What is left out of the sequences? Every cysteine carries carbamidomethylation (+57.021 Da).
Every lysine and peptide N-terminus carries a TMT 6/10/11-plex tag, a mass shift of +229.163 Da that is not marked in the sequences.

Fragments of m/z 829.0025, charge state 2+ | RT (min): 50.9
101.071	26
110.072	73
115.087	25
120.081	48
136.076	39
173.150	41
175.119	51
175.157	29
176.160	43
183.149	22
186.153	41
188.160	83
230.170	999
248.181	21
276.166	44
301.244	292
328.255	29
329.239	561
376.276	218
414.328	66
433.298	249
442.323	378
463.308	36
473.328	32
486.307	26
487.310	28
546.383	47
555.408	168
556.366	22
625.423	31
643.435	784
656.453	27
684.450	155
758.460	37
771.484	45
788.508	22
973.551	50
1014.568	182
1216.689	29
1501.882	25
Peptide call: VILESQDPLGK
Confidence: near certain, 99%
PTMs: only the fixed ones | Share of listed intensity explained: 84% | Bonds covered: 10 of 10
Fragment ions: 101.071 [immonium Q] | 230.170 [tag ion] | 301.244 [a1] | 329.239 [b1] | 376.276 [y1] | 414.328 [a2] | 433.298 [y2] | 442.323 [b2] | 546.383 [y3] | 555.408 [b3] | 625.423 [y4-H2O] | 643.435 [y4] | 656.453 [a4] | 684.450 [b4] | 758.460 [y5] | 771.484 [b5] | 973.551 [y7] | 1014.568 [b7]

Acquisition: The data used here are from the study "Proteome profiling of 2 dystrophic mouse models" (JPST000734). The analysed material came from Mus musculus. Recorded for this sample: strain: C57BL/6 background; material: tibialis anterior muscle; health: mixed: healthy and Duchenne muscular dystrophy models; time: 16 weeks of age; multiplexed genotypes: wild type, mdx, mdx52 (3 mice each); fraction: IEF fraction 40. The enzyme used for digestion was trypsin. For these measurements the instrument was Q Exactive and fragmentation was done by HCD.